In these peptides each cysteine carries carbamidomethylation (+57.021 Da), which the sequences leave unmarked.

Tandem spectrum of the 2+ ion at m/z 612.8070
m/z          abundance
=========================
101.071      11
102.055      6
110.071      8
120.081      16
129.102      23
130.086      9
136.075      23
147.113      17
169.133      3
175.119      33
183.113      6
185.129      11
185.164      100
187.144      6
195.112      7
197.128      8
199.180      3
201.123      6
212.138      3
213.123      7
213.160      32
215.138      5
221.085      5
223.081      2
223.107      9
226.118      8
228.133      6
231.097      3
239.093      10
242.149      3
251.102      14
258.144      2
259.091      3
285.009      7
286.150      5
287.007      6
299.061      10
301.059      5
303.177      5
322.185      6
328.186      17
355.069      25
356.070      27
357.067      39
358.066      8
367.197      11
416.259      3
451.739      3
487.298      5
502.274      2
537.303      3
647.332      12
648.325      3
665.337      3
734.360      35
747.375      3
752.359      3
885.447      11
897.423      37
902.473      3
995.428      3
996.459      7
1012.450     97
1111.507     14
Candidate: IVDYSCALQR
How sure: near certain
Alternative assignments: none
Mods: only the fixed ones
Formula: C52H85N15O17S
Calculated monoisotopic mass: 1223.5969 Da
Cleavages seen: 8 of 9
Order not fixed by the main ion series: I1-V2
Matched peaks:
  101.071 immonium Q
  136.075 immonium Y
  175.119 y1
  185.129 internal AL
  185.164 a2
  213.160 b2
  223.107 internal YS-CO
  242.149 internal LQ
  251.102 internal YS
  286.150 y2-NH3
  303.177 y2
  328.186 b3
  416.259 y3
  487.298 y4
  647.332 y5
  734.360 y6
  897.423 y7
  995.428 y8-NH3
  1012.450 y8

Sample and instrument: Source organism: Homo sapiens. Sample conditions: run type: fraction series; strain: MHCC97H; material: cells; health: hepatocellular carcinoma; method: Q Exactive, data-dependent LC-MS/MS. Acquired with HCD fragmentation.